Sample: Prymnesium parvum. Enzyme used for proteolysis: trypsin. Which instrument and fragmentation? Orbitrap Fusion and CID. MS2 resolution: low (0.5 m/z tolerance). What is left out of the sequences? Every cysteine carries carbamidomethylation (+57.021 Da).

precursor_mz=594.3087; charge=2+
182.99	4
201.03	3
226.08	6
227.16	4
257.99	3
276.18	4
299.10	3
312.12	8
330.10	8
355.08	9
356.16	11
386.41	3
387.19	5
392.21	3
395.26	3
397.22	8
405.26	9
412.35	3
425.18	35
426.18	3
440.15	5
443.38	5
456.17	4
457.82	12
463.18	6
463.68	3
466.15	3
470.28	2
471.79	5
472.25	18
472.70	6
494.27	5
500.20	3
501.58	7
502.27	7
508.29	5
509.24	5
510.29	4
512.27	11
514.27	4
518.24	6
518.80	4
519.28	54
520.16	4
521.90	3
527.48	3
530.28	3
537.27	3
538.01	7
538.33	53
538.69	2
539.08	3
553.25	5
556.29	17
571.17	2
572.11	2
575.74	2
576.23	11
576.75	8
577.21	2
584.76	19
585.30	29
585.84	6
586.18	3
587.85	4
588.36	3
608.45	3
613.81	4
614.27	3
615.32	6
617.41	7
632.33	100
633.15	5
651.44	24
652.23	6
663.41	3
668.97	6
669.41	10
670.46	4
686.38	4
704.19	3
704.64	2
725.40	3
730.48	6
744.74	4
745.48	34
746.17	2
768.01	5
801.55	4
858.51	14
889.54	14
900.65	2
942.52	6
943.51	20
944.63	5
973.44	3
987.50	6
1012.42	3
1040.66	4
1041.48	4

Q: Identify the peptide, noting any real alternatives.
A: EAELLLNEEK
Estimated probability: 99%

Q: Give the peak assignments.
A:
632.33 → y5
519.28 → y4
538.33 → b5-H2O
425.18 → b4-H2O
745.48 → y6
585.30 → prec-H2O++
651.44 → b6-H2O
556.29 → b5
858.51 → y7
669.41 → b6
405.26 → y3
330.10 → b3
312.12 → b3-H2O
502.27 → y4-NH3
615.32 → y5-NH3
987.50 → y8
387.19 → y3-H2O
633.15 → y5 isotope
276.18 → y2
670.46 → b6 isotope
520.16 → y4 isotope
426.18 → b4-H2O isotope
201.03 → b2

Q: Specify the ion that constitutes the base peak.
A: At m/z 632.33 the ion is y5, which denotes the last 5 residues (LNEEK), charge 1+.

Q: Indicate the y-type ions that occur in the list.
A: y2, y3, y4, y5, y6, y7 and y8.

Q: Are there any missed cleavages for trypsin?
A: None present.